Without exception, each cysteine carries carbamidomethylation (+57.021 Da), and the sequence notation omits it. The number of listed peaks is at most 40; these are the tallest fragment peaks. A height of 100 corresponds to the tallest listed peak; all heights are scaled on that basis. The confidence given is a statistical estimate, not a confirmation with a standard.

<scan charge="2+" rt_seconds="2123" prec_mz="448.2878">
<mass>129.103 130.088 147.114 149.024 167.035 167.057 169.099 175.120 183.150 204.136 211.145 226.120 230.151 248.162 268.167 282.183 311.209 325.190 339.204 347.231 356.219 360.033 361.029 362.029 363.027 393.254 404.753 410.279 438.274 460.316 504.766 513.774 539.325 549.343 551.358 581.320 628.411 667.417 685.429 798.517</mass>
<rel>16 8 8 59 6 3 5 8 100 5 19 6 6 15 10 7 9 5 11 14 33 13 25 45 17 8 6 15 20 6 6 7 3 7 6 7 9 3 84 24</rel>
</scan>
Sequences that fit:
* PLGPALVTK (prob. 99%)
Chemical formula: C42H74N10O11 | Calculated mass: 894.5539 Da | Bond coverage: 7 of 8 | Observed mass: 894.561 Da
Fragment ions: y1 at 147.114 | y2 at 248.162 | y3 at 347.231 | y4 at 460.316 | y6 at 628.411 | y7 at 685.429 | y8 at 798.517 | b2 at 211.145 | b3 at 268.167 | b6 at 549.343 | y1-H2O at 129.103 | y1-NH3 at 130.088 | y2-H2O at 230.151 | y7-H2O at 667.417 | a2 at 183.150 | PA internal at 169.099 | GPA internal at 226.120 | PAL internal at 282.183 | LGPA internal at 339.204

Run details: Organism: Homo sapiens. The method of fragmentation was HCD.